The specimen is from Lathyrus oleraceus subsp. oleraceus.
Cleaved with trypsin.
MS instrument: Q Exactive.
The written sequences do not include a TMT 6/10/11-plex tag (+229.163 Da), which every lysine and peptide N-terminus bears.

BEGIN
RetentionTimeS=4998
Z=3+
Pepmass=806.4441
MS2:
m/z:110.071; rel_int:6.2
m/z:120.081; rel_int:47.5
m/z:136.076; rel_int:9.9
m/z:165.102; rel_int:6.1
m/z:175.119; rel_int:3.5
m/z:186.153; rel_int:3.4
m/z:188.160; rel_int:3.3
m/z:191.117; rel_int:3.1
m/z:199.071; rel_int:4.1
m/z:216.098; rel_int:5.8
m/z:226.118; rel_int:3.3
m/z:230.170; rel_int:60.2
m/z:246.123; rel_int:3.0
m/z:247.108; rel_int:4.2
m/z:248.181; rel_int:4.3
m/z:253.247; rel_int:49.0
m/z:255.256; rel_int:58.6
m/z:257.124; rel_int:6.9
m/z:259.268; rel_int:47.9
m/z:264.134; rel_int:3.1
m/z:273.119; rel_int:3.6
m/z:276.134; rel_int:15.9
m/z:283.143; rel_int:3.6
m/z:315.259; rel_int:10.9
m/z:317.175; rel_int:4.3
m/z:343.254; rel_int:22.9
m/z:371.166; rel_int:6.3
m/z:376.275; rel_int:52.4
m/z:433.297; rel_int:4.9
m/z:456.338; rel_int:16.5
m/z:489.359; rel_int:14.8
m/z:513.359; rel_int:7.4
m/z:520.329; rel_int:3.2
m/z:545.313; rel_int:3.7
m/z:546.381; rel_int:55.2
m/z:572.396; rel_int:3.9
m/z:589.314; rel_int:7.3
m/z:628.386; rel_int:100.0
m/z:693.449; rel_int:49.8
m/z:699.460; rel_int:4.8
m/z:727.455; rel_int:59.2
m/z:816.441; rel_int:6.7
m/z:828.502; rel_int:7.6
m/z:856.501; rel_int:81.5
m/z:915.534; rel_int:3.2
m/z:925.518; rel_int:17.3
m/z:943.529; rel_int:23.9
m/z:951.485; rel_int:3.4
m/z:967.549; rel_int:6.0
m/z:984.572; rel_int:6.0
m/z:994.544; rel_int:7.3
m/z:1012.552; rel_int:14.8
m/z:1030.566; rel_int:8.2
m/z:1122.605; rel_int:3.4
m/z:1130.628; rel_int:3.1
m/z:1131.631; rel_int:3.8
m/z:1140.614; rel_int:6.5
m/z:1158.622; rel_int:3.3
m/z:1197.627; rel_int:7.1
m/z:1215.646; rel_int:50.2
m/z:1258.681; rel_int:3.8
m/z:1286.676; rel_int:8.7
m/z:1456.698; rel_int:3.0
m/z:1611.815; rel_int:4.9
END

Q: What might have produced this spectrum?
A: LIGDVESSQGAFQYFGLK
P(correct): 99%

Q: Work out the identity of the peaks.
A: 120.081 immonium F | 136.076 immonium Y | 216.098 int SQ | 230.170 tag ion | 257.124 int QGA | 273.119 int SQG | 276.134 int FQ | 315.259 a1 | 343.254 b1 | 376.275 y1 | 456.338 b2 | 489.359 y2 | 513.359 b3 | 546.381 y3 | 628.386 b4 | 693.449 y4 | 699.460 a5 | 727.455 b5 | 828.502 a6 | 856.501 b6 | 915.534 a7 | 925.518 b7-H2O | 943.529 b7 | 967.549 y6-NH3 | 984.572 y6 | 1012.552 b8-H2O | 1030.566 b8 | 1130.628 a9 | 1131.631 y7 | 1140.614 b9-H2O | 1158.622 b9 | 1197.627 b10-H2O | 1215.646 b10 | 1258.681 a11 | 1286.676 b11

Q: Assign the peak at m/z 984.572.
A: At m/z 984.572: y6, corresponding to the last 6 residues (QYFGLK), charge 1+.

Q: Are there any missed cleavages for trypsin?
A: No missed cleavages.